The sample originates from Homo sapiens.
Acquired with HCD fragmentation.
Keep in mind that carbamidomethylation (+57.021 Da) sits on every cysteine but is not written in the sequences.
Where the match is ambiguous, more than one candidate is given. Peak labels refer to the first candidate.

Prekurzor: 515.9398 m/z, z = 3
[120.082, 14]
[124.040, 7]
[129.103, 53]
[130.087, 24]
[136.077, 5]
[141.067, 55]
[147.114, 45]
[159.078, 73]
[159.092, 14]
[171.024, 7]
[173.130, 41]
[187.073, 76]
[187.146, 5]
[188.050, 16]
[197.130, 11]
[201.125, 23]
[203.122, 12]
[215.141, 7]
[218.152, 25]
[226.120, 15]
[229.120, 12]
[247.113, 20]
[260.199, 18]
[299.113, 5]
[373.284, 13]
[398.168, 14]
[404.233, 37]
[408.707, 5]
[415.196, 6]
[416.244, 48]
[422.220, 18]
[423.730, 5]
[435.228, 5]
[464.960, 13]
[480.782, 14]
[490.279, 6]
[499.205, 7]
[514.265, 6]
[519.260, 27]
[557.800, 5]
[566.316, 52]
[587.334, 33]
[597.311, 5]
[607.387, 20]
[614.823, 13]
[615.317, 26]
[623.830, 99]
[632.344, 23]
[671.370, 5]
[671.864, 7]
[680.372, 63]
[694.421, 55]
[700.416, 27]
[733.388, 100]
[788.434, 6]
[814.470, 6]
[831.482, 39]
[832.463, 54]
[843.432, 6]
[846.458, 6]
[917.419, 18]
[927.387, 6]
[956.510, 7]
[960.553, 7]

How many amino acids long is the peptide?
Residue count: 14.

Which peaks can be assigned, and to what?
129.103 -> y1-18, 130.087 -> y1-17, 147.114 -> y1, 159.078 -> a2, 159.092 -> W immonium, 187.073 -> b2, 187.146 -> internal TL-28, 197.130 -> internal TL-18, 201.125 -> y2-17, 215.141 -> internal TL, 218.152 -> y2, 229.120 -> internal ID, 404.233 -> y3, 415.196 -> internal DGNK, 480.782 -> y8^2+, 519.260 -> y4, 557.800 -> y10-17^2+, 566.316 -> y10^2+, 614.823 -> y11-18^2+, 615.317 -> y5-17, 623.830 -> y11^2+, 632.344 -> y5, 671.370 -> y12-18^2+, 671.864 -> y12-17^2+, 680.372 -> y12^2+, 733.388 -> y6, 832.463 -> y7, 960.553 -> y8

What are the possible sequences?
GEIDGNKVTLDWAK
Certainty: near certain, 99%
Lower-ranked matches: none in contention